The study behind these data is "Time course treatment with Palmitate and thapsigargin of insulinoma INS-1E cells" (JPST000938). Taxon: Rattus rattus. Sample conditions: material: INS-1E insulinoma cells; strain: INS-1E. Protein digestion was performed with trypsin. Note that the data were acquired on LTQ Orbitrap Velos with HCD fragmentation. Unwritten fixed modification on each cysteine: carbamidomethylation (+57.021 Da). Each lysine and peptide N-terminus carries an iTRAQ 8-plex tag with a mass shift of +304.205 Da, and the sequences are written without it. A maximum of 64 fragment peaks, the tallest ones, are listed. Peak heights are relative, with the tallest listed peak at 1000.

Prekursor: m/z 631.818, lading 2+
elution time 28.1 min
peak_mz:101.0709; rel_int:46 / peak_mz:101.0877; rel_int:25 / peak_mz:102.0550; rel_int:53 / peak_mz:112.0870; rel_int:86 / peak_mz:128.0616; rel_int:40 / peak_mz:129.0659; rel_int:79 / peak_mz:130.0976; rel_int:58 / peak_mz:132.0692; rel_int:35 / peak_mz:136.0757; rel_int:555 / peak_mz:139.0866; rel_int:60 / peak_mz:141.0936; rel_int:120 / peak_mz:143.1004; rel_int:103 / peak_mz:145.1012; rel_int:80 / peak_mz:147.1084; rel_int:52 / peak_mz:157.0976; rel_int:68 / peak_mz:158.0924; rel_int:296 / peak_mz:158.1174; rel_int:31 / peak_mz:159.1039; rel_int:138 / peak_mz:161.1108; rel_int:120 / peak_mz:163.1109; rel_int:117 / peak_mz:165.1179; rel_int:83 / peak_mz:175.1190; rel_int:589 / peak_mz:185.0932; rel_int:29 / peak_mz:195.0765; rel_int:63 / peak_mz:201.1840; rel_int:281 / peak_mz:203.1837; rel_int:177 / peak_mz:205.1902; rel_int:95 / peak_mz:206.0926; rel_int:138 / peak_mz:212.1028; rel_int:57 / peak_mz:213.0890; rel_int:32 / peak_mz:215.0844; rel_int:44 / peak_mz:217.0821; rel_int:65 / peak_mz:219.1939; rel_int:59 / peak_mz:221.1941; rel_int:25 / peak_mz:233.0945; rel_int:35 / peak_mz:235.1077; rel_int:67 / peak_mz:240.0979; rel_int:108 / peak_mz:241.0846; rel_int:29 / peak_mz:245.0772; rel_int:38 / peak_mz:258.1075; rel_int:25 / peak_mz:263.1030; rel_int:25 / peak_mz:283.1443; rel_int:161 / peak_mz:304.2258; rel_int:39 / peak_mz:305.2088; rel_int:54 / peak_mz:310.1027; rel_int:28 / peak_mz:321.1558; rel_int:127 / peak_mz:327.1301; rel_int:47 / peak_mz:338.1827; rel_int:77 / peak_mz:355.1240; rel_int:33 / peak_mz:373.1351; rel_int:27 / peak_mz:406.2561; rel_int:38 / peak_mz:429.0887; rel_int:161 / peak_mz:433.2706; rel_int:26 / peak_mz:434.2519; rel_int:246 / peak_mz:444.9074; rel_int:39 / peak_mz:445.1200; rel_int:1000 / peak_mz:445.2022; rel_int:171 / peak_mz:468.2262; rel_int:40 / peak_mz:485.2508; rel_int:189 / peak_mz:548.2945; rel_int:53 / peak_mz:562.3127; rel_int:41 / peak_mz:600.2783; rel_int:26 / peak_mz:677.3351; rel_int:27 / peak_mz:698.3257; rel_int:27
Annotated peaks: {"101.07": "immonium Q", "102.06": "immonium E", "112.09": "immonium R-NH3", "136.08": "immonium Y", "158.09": "y1-NH3", "175.12": "y1", "305.21": "whole tag", "321.16": "y2-NH3", "338.18": "y2", "406.26": "a1", "434.25": "b1", "468.23": "y3-NH3", "485.25": "y3", "562.31": "b2", "600.28": "y4"}
Best candidate: EQTDFYR - 99%
Mods: only the fixed ones; Elemental formula: C49[13C]7H83N14[15N]O18; Calculated monoisotopic mass: 1261.6246 Da; Matched intensity: 36%; Cleavages seen: 6 of 6; Source protein: Chromodomain-helicase-DNA-binding protein 8 (Chd8, Q9JIX5); Precursor neutral mass: 1261.621 Da; Residues the ladder does not order: none